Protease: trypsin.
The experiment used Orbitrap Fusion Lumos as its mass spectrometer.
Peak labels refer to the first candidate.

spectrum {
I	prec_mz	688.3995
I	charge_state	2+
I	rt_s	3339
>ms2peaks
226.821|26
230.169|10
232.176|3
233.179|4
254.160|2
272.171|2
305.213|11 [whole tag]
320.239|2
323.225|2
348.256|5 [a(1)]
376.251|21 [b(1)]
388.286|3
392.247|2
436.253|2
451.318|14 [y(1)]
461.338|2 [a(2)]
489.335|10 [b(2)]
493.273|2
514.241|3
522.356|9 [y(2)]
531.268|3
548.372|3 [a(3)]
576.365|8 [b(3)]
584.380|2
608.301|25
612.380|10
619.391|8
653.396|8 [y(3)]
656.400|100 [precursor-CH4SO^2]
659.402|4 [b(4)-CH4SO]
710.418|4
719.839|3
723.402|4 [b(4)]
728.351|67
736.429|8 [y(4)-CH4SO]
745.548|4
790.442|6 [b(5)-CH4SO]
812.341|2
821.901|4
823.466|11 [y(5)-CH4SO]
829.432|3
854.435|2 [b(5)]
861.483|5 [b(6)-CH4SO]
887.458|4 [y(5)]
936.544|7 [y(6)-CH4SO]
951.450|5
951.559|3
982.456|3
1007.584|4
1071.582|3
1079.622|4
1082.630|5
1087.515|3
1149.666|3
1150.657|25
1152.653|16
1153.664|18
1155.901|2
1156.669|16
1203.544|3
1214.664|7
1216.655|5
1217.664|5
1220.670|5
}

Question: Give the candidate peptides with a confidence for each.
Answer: (tmtpro)-ALSM(ox)MAK(tmtpro) (0.99)

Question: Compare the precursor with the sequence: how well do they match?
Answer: Taking 688.4003 as the calculated m/z, the error equals -1.1 ppm.

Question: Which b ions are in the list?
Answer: b1, b2, b3, b4 and b5.